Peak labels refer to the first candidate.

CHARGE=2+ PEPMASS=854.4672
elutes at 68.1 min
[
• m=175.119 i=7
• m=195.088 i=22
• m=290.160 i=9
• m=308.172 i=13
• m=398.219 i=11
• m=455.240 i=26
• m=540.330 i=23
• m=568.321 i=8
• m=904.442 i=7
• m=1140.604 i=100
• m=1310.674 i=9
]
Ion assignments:
- y1, 175.119
- y11, 1140.604
- b3, 398.219
- b4, 455.240
- b5, 568.321
- a5, 540.330
- int(HG), 195.088
- int(LHG), 308.172
ID: FLHGLPGVDAVGLEQR
Confidence in the match: 90%
Close rivals: nothing close
Calculated mass: 1706.9104 Da
Precursor error: +5.5 ppm
Cleavages seen: 4 of 15
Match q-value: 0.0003
Measured neutral mass: 1706.920 Da
Order not shown by the fragments: F1-H3, P6-Q15

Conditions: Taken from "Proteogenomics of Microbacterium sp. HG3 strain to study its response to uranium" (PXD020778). Organism: Microbacterium sp. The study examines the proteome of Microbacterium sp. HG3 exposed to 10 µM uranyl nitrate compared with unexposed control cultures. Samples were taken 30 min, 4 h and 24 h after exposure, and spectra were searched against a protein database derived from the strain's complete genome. Experimental condition: strain: HG3. The digesting enzyme was trypsin. These spectra were measured on Q Exactive HF.